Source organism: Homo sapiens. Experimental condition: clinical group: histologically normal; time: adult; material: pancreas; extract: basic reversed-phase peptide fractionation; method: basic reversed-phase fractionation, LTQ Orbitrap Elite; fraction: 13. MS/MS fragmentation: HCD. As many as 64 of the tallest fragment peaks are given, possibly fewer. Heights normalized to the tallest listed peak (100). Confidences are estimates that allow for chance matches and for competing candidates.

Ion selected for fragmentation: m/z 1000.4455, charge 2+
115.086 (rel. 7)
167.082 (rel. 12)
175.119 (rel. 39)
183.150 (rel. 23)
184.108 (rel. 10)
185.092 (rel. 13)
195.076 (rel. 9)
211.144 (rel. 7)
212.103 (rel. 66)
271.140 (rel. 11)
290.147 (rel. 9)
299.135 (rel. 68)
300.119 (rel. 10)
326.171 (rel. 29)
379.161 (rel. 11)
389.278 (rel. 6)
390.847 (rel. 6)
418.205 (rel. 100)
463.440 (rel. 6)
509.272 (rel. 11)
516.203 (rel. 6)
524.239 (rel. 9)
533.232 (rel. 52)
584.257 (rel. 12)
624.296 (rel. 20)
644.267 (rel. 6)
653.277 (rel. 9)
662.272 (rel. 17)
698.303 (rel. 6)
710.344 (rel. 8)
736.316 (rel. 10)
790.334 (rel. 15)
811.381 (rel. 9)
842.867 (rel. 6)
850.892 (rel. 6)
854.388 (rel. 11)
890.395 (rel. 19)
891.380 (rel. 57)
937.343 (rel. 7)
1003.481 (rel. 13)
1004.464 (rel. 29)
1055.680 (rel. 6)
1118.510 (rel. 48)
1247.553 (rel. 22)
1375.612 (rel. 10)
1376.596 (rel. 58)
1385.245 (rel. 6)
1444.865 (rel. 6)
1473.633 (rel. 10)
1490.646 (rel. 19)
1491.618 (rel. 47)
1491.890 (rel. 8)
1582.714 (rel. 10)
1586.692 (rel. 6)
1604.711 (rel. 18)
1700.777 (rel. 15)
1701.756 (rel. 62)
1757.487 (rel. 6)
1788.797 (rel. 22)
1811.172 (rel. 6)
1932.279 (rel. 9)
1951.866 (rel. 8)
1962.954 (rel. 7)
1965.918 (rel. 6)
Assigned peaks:
- y1 +R, 175.119
- y2 +D, 290.147
- y3 +Q, 418.205
- y4 +N[Deamidated], 533.232
- y5 +E, 662.272
- y6 +Q, 790.334
- y7 +T, 891.380
- y8 +L, 1004.464
- y9 +N, 1118.510
- y10 +E, 1247.553
- y11 +E, 1376.596
- y12 +D, 1491.618
- y13 +L, 1604.711
- y14 +P, 1701.756
- y15 +S, 1788.797
- b2 +PN, 212.103
- b3 +S, 299.135
- b5 +PL, 509.272
- b6 +D, 624.296
- y4-NH3, 516.203
- y5-H2O, 644.267
- y13-H2O, 1586.692
- y14-NH3 2+, 842.867
- b2-NH3, 195.076
- b4-NH3, 379.161
- b7-NH3, 736.316
- a2, 184.108
- a3, 271.140
- internal-SP-H2O, 167.082
- internal-PL-CO, 183.150
- internal-SP, 185.092
- internal-PL, 211.144
- internal-PLD, 326.171
- internal-PLDEE, 584.257
- internal-PLDEEN, 698.303
Call: PNSPLDEENLTQEN[Deamidated]QDR
Est. probability: 95%
Mods: deamidation on N14
Chemical formula: C80H126N24O36
Calculated mass: 1998.8767 Da
Matched intensity: 79%
Source protein: Alpha-1-antichymotrypsin (SERPINA3, P01011)
Protein positions: 25-41
Protein's organism: Homo sapiens
Observed mass: 1998.876 Da
Order not fixed by the main ion series: P1-N2